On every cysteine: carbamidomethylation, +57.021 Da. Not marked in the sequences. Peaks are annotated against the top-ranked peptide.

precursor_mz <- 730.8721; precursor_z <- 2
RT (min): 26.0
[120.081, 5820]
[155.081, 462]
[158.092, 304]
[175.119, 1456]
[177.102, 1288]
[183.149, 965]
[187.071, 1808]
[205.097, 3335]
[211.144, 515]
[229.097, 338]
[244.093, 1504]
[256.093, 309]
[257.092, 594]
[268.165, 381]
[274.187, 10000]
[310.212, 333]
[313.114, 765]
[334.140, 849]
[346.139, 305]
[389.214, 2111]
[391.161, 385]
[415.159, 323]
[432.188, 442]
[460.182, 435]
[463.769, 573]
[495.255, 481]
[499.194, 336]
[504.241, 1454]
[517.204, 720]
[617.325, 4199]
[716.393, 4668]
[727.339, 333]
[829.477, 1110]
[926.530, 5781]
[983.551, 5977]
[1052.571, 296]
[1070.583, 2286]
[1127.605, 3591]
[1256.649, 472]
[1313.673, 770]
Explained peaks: 175.119: y1+ | 274.187: y2+ | 389.214: y3+ | 504.241: y4+ | 617.325: y5+ | 716.393: y6+ | 829.477: y7+ | 926.530: y8+ | 463.769: y8++ | 983.551: y9+ | 1070.583: y10+ | 1127.605: y11+ | 1256.649: y12+ | 1313.673: y13+ | 205.097: b2+ | 334.140: b3+ | 391.161: b4+ | 158.092: y1-NH3+ | 1052.571: y10-H2O+ | 460.182: b5-H2O+ | 517.204: b6-H2O+ | 727.339: b8-H2O+ | 177.102: a2+ | 155.081: int GP | 183.149: int PI-CO | 187.071: int GQ[Deamidated] | 211.144: int PI | 244.093: int GQ[Deamidated]G | 268.165: int GPI | 310.212: int PIV | 120.081: Imm-F
Suggested sequence: FGQ[Deamidated]GSGPIVLDDVR
Est. probability: 99%
Modifications: deamidation on Q3
Elemental formula: C64H101N17O22
Theoretical neutral mass: 1459.7307 Da
Error: -0.7 ppm
Matched intensity: 94%
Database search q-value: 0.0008
Protein's organism: Homo sapiens
Precursor neutral mass: 1459.730 Da
Order not shown by the fragments: none

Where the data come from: Source species: Homo sapiens. enzyme=trypsin. The experiment used Q Exactive HF as its mass spectrometer.